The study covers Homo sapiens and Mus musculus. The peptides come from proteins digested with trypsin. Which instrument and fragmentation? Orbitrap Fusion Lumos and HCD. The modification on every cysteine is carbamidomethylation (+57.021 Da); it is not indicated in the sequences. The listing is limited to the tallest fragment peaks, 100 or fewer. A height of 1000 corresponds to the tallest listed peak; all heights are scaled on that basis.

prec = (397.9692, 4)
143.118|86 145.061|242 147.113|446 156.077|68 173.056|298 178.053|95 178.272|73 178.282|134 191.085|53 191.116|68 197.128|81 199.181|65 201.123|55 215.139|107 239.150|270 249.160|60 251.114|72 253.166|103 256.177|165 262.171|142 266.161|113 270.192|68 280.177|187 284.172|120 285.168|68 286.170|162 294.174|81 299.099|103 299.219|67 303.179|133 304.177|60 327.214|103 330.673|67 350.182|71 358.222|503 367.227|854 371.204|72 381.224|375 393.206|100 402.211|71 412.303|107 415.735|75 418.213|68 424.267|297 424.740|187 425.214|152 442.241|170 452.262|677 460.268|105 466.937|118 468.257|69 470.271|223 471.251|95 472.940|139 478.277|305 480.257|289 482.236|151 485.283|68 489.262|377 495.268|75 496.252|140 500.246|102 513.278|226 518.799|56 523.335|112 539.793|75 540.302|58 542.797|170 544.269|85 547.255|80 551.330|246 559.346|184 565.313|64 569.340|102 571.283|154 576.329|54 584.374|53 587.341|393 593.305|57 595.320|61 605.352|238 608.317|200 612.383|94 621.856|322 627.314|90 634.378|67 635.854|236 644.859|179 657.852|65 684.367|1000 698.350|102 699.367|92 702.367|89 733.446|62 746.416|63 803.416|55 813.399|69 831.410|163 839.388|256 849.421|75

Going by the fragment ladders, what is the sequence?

The precursor ion at m/z 397.9692 carries charge 4+, so its neutral mass is 1587.848 Da.

y ions in order from the C-terminus, measured from water plus a proton (19.018):
y1 147.113: +128.095 = K
y2 284.172: +137.059 = H
y3 381.224: +97.052 = P
y4 478.277: +97.053 = P
y5 634.378: +156.101 = R
y6 733.446: +99.068 = V
Taking the last y ion from MH+ leaves 855.41 = a gap of unknown composition

Series: b; read from: N-terminus; start: a proton (1.007):
b(n) 173.056: +172.049 = perhaps D + G (order unknown)
b(n) 442.241: +269.185 = perhaps L/I + R (order unknown)
b(n) 513.278: +71.037 = A

Between the cleavages of b 513.278 and y 733.446, by the precursor mass: 343.14 = a gap of unknown composition

These singly charged ions give only part of the sequence: [172.049][269.185]A[343.14]VRPPHK.

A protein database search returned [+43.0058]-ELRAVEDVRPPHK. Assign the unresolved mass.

[+43.0058]-E accounts for the 172.049 gap (calc. 172.048).
LR accounts for the 269.185 gap (calc. 269.185).
VED accounts for the 343.14 gap (calc. 343.138).
Total: 1587.848 Da calculated, 1587.848 Da from the precursor.

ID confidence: 90%
Identified fragments:
mz,ion
147.113,y1
284.172,y2
381.224,y3
191.116,y3++
478.277,y4
634.378,y5
733.446,y6
367.227,y6++
424.740,y7++
489.262,y8++
472.940,y12+++
173.056,b1
442.241,b3
513.278,b4
266.161,y2-H2O
460.268,y4-H2O
415.735,y7-H2O++
480.257,y8-H2O++
565.313,y10-H2O++
425.214,b3-NH3
495.268,b4-H2O
496.252,b4-NH3
595.320,b5-NH3
839.388,b7-NH3
145.061,a1
485.283,a4
327.214,internal RAV
371.204,internal DVR
468.257,internal DVRP
500.246,internal EDVR